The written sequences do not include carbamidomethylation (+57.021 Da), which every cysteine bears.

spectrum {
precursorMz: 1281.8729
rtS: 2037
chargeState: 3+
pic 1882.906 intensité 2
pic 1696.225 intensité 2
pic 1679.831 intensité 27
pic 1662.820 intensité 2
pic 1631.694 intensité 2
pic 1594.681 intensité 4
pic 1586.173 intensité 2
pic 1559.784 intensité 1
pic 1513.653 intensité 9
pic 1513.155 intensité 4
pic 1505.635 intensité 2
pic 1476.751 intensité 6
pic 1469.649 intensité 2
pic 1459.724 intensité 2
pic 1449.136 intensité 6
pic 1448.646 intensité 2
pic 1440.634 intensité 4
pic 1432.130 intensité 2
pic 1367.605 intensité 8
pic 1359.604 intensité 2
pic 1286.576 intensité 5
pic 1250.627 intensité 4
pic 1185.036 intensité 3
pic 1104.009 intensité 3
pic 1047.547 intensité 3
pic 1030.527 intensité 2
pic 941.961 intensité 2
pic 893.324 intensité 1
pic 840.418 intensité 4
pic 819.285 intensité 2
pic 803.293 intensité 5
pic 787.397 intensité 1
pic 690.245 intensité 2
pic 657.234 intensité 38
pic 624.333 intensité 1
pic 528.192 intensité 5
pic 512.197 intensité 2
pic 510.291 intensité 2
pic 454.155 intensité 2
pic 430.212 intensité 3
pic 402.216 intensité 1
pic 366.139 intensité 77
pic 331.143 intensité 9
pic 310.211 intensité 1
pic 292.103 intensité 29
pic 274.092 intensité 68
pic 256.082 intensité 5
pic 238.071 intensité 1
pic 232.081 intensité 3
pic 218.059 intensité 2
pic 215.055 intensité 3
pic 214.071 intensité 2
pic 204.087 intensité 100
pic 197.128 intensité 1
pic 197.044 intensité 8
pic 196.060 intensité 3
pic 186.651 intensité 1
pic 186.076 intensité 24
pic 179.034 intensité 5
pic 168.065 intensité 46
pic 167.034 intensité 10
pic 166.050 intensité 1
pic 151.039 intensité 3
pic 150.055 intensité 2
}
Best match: CGLVPVLAENYNK with an N-glycan of about 2367 Da, composition not settled
Certainty: 0.90
Other candidates: none close
Fragment matches: 204.087 is oxonium HexNAc, 366.139 is oxonium HexHexNAc, 274.092 is oxonium NeuAc-H2O, 168.065 is oxonium HexNAc-2H2O, 657.234 is oxonium HexHexNAcNeuAc, 292.103 is oxonium NeuAc, 1679.831 is Y1, 186.076 is oxonium HexNAc-H2O, 331.143 is b3, 1476.751 is Y0, 528.192 is oxonium Hex2HexNAc, 840.418 is Y1^2, 1104.009 is Y4^2, 1047.547 is y9, 430.212 is b4, 1185.036 is Y5^2, 218.059 is b2, 1882.906 is Y2, 1030.527 is y9-NH3, 510.291 is PVLAE internal, 941.961 is Y2^2, 402.216 is a4, 624.333 is PVLAEN internal, 310.211 is LVP internal, 197.128 is VP internal

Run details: Sample conditions: material: plasma. Protease: trypsin. MS/MS fragmentation: HCD.